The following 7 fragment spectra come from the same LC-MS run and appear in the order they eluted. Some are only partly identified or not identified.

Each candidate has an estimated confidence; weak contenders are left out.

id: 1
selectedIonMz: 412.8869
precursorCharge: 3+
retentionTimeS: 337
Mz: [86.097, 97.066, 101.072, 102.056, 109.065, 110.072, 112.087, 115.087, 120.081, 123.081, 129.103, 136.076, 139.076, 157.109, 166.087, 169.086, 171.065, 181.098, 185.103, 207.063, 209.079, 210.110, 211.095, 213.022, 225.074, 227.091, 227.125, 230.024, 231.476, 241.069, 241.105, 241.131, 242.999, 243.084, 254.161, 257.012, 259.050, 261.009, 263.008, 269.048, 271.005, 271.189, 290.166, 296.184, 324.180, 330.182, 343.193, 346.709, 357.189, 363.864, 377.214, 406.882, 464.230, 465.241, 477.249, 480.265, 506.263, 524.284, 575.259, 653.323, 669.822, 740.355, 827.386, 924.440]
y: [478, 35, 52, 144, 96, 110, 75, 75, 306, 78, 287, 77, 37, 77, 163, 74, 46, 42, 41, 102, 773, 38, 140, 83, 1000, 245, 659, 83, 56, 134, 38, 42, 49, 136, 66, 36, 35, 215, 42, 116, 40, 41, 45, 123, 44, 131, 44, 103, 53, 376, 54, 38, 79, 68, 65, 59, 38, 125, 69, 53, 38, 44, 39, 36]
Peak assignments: [(166.087, "y1"), (524.284, "y4"), (653.323, "y5"), (740.355, "y6"), (827.386, "y7"), (924.440, "y8"), (157.109, "b2++"), (357.189, "b6++"), (506.263, "y4-H2O"), (296.184, "b2-NH3"), (480.265, "b4-NH3"), (477.249, "b8-NH3++"), (406.882, "parent-H2O+++"), (102.056, "E immonium"), (112.087, "R-NH3 immonium"), (120.081, "F immonium")]
Peptide: RRPSSETRTF
Match probability: 90%
Alternatives: none close
Error: +1.4 ppm | From protein: Zinc transporter ZitB (zitB, A0A0K2GFU5) | Position in protein: 65-74 | Order not fixed by the main ion series: T7-T9

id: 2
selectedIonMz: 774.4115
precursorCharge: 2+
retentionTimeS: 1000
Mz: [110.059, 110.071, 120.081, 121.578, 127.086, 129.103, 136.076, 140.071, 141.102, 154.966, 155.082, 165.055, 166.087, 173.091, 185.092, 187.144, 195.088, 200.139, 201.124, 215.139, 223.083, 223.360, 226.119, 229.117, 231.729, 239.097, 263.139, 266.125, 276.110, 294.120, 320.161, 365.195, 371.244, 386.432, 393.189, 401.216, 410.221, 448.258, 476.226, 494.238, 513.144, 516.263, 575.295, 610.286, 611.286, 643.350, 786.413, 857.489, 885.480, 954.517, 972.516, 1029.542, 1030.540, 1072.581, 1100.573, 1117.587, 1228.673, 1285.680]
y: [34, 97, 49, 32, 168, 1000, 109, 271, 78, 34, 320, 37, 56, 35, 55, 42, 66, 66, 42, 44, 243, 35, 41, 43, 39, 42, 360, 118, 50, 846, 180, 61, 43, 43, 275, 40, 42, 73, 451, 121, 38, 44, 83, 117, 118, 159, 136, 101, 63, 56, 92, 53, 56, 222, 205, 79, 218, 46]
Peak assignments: [(166.087, "y1"), (263.139, "y2"), (320.161, "y3"), (448.258, "y4"), (215.139, "b2"), (371.244, "b3"), (786.413, "b7"), (885.480, "b8"), (972.516, "b9"), (1029.542, "b10"), (1100.573, "b11"), (1228.673, "b12"), (1285.680, "b13"), (643.350, "b13++"), (1030.540, "y11-H2O"), (516.263, "y11-NH3++"), (954.517, "b9-H2O"), (187.144, "a2"), (857.489, "a8"), (1072.581, "a11"), (120.081, "F immonium")]
Peptide: TLRESAQVSGAKGPF
Match probability: 99%
Alternatives: none close
Error: -1.2 ppm | From protein: Putative Vitamin B12 transporter BtuB (NITMOv2_1830, A0A0K2GBC1) | Position in protein: 186-200 | Order not fixed by the main ion series: T1-L2, E4-Q7

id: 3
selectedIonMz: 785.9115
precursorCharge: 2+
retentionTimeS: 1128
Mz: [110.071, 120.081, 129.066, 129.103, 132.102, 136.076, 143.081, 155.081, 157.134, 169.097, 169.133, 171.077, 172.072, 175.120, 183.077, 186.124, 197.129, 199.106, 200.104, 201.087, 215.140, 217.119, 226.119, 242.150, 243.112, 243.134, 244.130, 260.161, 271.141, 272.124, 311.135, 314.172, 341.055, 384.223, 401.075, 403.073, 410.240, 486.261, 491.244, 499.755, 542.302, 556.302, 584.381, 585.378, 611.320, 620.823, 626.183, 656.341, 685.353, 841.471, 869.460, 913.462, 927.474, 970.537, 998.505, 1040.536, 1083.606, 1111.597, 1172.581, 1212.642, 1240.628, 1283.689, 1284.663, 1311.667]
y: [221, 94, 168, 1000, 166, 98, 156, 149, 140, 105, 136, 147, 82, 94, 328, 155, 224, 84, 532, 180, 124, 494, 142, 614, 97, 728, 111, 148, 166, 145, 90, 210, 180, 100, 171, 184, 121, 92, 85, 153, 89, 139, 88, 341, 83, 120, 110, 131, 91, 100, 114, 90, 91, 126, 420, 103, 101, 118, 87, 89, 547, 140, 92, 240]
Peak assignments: [(132.102, "y1"), (260.161, "y2"), (171.077, "b2"), (272.124, "b3"), (869.460, "b8"), (998.505, "b9"), (499.755, "b9++"), (1111.597, "b10"), (556.302, "b10++"), (1240.628, "b11"), (620.823, "b11++"), (1311.667, "b12"), (656.341, "b12++"), (242.150, "y2-H2O"), (243.134, "y2-NH3"), (314.172, "y3-NH3"), (685.353, "y6-NH3"), (491.244, "b9-NH3++"), (143.081, "a2"), (244.130, "a3"), (841.471, "a8"), (1212.642, "a11")]
Peptide: (+27.99)-AATKQRNAELEAQL
Match probability: 25%
Alternatives: AATK(+27.99)QRNAELEAQL (20%)

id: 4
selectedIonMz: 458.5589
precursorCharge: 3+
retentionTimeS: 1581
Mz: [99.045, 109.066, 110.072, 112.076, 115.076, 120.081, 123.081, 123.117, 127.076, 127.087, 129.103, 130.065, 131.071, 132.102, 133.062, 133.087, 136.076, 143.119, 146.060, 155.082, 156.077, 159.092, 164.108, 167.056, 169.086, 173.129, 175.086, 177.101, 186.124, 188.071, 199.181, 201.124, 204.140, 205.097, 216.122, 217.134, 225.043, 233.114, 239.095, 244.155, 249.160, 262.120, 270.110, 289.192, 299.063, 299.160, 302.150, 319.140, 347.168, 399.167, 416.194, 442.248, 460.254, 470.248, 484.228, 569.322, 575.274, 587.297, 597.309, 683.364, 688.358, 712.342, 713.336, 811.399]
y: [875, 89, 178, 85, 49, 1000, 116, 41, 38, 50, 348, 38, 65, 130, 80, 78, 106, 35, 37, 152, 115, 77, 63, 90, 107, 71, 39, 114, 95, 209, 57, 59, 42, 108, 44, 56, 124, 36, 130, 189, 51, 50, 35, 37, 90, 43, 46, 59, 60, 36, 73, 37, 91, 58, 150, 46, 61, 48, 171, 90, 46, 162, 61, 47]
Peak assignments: [(156.077, "y1"), (484.228, "y4"), (597.309, "y5"), (299.160, "y5++"), (712.342, "y6"), (811.399, "y7"), (302.150, "b3"), (205.097, "y3-H2O++"), (217.134, "a2"), (319.140, "internal GFN"), (416.194, "internal PGFN"), (110.072, "H immonium"), (120.081, "F immonium")]
Peptide: FPGFNVDLGRDH
Match probability: 95%
Alternatives: none close
Error: +1.8 ppm | From protein: Large ribosomal subunit protein bL27 (rpmA, A0A0K2G8Y6) | Position in protein: 46-57 | Order not fixed by the main ion series: F1-G3, F4-N5, G9-D11

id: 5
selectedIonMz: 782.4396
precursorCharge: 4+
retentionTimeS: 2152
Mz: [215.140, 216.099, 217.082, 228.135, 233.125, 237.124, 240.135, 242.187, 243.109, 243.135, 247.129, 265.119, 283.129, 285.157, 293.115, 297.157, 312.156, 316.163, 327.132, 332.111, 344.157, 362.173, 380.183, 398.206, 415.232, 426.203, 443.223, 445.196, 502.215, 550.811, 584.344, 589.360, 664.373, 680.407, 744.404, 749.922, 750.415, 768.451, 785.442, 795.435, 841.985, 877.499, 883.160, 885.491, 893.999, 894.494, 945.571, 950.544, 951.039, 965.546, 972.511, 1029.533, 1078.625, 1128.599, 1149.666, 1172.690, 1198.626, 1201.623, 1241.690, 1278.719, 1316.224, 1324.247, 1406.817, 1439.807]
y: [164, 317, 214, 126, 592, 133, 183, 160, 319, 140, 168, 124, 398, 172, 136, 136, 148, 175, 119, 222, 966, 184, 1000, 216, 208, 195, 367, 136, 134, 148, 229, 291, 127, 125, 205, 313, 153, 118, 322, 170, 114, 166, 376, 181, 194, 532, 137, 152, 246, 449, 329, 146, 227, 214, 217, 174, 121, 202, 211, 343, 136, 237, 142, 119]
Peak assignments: [(283.129, "y2"), (380.183, "y3"), (744.404, "b7"), (972.511, "b9"), (1029.533, "b10"), (1128.599, "b11"), (1241.690, "b12"), (749.922, "b14++"), (785.442, "b15++"), (841.985, "b16++"), (877.499, "b17++"), (1324.247, "b25++"), (883.160, "b25+++"), (265.119, "y2-H2O"), (362.173, "y3-H2O"), (312.156, "internal DVP")]
Peptide: RASKVSDLDGVLKEAIAVDRPVIVDVPTY via the M+1 peak
Match probability: 90%
Alternatives: none close
From protein: Acetolactate synthase (ilvI, A0A0K2G8J7) | Position in protein: 516-544 | Order not fixed by the main ion series: R1-D7, L8-D9, K13-E14, V18-D25, T28-Y29

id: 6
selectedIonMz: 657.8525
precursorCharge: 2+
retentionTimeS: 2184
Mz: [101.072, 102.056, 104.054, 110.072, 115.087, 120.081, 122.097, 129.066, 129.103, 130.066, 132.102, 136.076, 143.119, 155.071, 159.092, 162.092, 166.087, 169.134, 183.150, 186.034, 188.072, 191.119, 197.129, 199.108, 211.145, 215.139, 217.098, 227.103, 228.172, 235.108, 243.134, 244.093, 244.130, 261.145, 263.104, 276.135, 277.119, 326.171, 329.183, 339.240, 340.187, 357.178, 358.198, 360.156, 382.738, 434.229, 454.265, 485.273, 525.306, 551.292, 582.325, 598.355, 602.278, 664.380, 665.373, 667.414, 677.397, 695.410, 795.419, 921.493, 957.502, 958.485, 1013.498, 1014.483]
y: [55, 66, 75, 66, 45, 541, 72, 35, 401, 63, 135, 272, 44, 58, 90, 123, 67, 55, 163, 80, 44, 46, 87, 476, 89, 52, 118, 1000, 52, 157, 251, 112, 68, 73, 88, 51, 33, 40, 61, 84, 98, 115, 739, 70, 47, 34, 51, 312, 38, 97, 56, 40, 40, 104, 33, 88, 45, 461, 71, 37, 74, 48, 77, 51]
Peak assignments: [(132.102, "y1"), (261.145, "y2"), (358.198, "y3"), (263.104, "b2"), (360.156, "b3"), (957.502, "b9"), (243.134, "y2-H2O"), (340.187, "y3-H2O"), (235.108, "a2"), (244.093, "internal DAG"), (326.171, "internal DPL"), (339.240, "internal PLK"), (357.178, "internal DAGL"), (454.265, "internal DPLK"), (525.306, "internal PLKDA"), (582.325, "internal PLKDAG"), (102.056, "E immonium"), (120.081, "F immonium")]
Peptide: FDPLKDAGLPEL
Match probability: 80%
Alternatives: none close

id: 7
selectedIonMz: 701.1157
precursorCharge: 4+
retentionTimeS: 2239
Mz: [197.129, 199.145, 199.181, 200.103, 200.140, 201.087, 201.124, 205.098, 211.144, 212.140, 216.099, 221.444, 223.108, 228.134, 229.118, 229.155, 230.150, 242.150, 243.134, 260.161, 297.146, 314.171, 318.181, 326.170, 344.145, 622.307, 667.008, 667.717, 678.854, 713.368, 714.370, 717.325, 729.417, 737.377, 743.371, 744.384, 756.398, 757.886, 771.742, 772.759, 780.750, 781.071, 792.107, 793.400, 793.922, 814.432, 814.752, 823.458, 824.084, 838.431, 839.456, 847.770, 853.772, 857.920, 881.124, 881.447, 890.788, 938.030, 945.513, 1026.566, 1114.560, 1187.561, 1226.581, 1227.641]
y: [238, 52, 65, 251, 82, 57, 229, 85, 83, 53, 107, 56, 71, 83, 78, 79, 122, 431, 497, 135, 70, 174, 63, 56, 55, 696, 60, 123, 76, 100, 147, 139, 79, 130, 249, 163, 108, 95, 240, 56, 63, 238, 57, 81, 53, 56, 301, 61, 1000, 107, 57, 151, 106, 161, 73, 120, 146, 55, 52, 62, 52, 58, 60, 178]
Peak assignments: [(260.161, "y2"), (717.325, "b7"), (622.307, "b12++"), (678.854, "b13++"), (757.886, "b15++"), (793.400, "b16++"), (857.920, "b17++"), (667.008, "b19+++"), (714.370, "b21+++"), (1114.560, "b22++"), (743.371, "b22+++"), (781.071, "b23+++"), (824.084, "b24+++"), (847.770, "b25+++"), (242.150, "y2-H2O"), (243.134, "y2-NH3"), (314.171, "y3-NH3"), (1226.581, "b12-NH3"), (713.368, "b14-H2O++"), (200.103, "internal AQ"), (201.087, "internal AE"), (201.124, "internal LS"), (216.099, "internal ASG"), (229.118, "internal DL")]
Peptide: TASGERDRLAADLSAAEQRAASLEAQL via the M+1 peak
Match probability: 90%
Alternatives: none close
From protein: Putative Outer membrane protein, OmpA/MotB family (NITMOv2_0198, A0A0K2G6R5) | Position in protein: 191-217 | Order not fixed by the main ion series: T1-D7, R8-D12, S14-A15, Q18-R19, Q26-L27

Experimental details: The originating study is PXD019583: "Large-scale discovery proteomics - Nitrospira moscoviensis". Organism: Nitrospira moscoviensis. Sample details: strain: M-1; genome: NZ_CP011801.1; material: cells; medium: NOB mineral salts medium with nitrite; setting: membrane bioreactor, steady state; extract: membrane protein fraction (DDM solubilised). Cleaved with chymotrypsin. Which instrument? Q Exactive.